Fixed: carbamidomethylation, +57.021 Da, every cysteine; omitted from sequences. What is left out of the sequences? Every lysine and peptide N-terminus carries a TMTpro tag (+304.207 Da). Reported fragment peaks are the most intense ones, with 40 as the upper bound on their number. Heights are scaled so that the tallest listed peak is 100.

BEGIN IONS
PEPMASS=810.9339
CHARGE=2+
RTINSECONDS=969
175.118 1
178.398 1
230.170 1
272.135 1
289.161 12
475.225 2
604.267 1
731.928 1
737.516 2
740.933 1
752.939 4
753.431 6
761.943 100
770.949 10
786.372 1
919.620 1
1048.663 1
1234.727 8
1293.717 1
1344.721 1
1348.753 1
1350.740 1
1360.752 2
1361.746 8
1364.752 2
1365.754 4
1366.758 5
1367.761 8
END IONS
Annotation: {"761.943": "p-H3PO4++", "289.161": "y2", "1234.727": "b6-H3PO4", "737.516": "b1", "475.225": "y4", "175.118": "y1", "604.267": "y5", "1048.663": "b4-H3PO4", "919.620": "b3-H3PO4", "786.372": "y7-H3PO4", "272.135": "y2-NH3"}
ID: KLS(ph)EADNR 0.99
Bonds covered: 5 of 7; Protein match: Translocon-associated protein subunit gamma (SSR3, Q9UNL2); Organism: Homo sapiens; Observed mass: 1619.853 Da; Order not fixed by the main ion series: L2-S3, A5-D6

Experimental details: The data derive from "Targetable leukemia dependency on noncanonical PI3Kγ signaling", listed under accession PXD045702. Species: Homo sapiens. Recorded for this sample: extract: phosphopeptide enrichment (Fe-NTA). Proteins were cut into peptides with trypsin. Instrument and fragmentation method: Orbitrap Fusion Lumos, HCD.